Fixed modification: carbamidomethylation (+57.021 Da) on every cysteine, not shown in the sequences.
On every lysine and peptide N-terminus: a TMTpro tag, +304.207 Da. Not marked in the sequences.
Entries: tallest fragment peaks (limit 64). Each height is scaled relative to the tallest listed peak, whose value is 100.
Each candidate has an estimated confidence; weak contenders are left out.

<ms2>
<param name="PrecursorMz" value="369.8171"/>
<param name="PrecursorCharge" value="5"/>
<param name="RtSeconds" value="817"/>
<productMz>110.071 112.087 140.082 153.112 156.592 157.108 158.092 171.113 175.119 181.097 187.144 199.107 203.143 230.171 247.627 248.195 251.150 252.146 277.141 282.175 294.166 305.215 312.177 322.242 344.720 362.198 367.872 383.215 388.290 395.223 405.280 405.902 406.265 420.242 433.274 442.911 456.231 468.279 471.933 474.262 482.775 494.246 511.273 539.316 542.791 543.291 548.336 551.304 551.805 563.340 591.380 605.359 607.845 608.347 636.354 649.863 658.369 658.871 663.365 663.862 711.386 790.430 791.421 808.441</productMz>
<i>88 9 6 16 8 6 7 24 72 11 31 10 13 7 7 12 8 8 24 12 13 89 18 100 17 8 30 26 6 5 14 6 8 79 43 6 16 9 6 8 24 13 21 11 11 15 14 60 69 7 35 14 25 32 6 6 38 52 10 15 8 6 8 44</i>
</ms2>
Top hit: QPTLHRPSIQAHR, very strong
PTMs: only the fixed ones; Elemental formula: C74[13C]7H134N26[15N]2O21; Theoretical neutral mass: 1844.0454 Da; Precursor error: +2.0 ppm; Intensity explained: 63%; Source protein: DNA-directed RNA polymerase I subunit RPA1 (POLR1A, O95602); Observed mass: 1844.049 Da; Stretches of unproven order: S8-I9
Fragment ions: y(1) +R 175.119, y(2) +H 312.177, y(2)^2 156.592, y(3) +A 383.215, y(4) +Q 511.273, y(6) +SI 711.386, y(7) +P 808.441, y(8)^2 +R 482.775, y(9)^2 +H 551.304, y(9)^3 367.872, y(10)^2 +L 607.845, y(11)^2 +T 658.369, b(1) +Q 433.274, y(1)-18 157.108, y(1)-17 158.092, y(2)-18 294.166, y(4)-17 494.246, y(4)-17^2 247.627, y(7)-18 790.430, y(7)-17 791.421, y(8)-17^2 474.262, y(9)-17^2 542.791, a(1) 405.280, int. PT-28 171.113, int. PT-18 181.097, int. PT 199.107, int. LH 251.150, immonium H 110.071, immonium R-17 112.087, cleaved tag 305.215, y(9)^2 iso1 551.805, y(10)^2 iso1 608.347, y(11)^2 iso1 658.871

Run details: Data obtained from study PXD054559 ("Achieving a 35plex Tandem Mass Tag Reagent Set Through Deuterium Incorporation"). Sample species: Homo sapiens. Experimental condition: material: cells. The digestion used trypsin. For these spectra the fragmentation method was HCD.